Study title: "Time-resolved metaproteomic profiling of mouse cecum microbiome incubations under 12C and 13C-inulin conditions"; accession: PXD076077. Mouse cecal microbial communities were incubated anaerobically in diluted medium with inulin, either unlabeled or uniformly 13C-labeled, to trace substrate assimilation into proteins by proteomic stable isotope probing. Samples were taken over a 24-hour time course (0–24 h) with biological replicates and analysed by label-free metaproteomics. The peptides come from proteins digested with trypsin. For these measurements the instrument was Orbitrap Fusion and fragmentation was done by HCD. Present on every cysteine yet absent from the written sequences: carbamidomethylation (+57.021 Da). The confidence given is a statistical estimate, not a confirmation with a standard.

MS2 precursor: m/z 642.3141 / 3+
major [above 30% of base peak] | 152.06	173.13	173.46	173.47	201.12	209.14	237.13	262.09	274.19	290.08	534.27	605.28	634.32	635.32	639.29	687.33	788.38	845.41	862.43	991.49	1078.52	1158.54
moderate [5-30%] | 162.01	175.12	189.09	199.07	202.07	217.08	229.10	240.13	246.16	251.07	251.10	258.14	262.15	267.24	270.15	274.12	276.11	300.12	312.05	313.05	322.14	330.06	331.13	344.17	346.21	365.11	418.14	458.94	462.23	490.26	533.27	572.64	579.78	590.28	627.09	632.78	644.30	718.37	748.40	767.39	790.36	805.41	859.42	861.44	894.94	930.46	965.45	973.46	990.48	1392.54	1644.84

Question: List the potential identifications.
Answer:
- HVLCEKPMAATPEDAQK (confidence 99%)

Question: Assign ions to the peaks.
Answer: a2 209.14; b2 237.13; y2-NH3 258.14; int(ATP) 270.15; int(MAA) 274.12; y6^2 344.17; y3 346.21; y11^2 579.78; y5 590.28; y12-NH3^2 635.32; b5 639.29; y6 687.33; b6 767.39; y7 788.38; b14^2 790.36; y8 859.42; y9 930.46; y11 1158.54

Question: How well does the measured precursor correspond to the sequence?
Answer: The m/z should be 642.3134 in theory, so the error is +1.1 ppm.

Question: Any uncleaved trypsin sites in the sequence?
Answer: None present.

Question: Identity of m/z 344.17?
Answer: Peak at m/z 344.17, assigned y6^2: the last 6 residues (PEDAQK), charge 2+.